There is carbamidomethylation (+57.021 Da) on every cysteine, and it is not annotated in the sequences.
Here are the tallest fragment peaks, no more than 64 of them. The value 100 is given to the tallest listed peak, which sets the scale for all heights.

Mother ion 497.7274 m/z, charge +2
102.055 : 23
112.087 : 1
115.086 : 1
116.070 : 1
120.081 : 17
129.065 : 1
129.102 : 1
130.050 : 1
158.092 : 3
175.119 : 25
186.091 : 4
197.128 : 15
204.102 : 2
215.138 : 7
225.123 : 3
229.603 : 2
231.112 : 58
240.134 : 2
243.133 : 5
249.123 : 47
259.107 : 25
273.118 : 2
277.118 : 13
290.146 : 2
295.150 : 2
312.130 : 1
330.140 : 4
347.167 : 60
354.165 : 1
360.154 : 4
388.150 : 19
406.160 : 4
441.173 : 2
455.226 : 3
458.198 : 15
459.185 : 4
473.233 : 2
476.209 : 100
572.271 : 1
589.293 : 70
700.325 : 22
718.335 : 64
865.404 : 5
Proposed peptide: EFEIEGDR
Probability correct: 99%
Molecular formula: C42H63N11O17
Monoisotopic mass: 993.4403 Da
Mass error: -0.1 ppm
Matched intensity: 84%
Backbone bonds with an ion: 7 of 7
Ions assigned: 175.119 is y1 +R; 290.146 is y2 +D; 347.167 is y3 +G; 476.209 is y4 +E; 589.293 is y5 +I; 295.150 is y5++; 718.335 is y6 +E; 865.404 is y7 +F; 277.118 is b2 +EF; 406.160 is b3 +E; 158.092 is y1-NH3; 273.118 is y2-NH3; 330.140 is y3-NH3; 458.198 is y4-H2O; 459.185 is y4-NH3; 229.603 is y4-H2O++; 572.271 is y5-NH3; 700.325 is y6-H2O; 259.107 is b2-H2O; 388.150 is b3-H2O; 102.055 is a1; 249.123 is a2; 215.138 is int. EI-CO; 225.123 is int. EI-H2O; 243.133 is int. EI; 112.087 is Imm-R-NH3; 120.081 is Imm-F

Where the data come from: Recorded for this sample: material: cells. Enzyme: trypsin. Run on Orbitrap Fusion Lumos.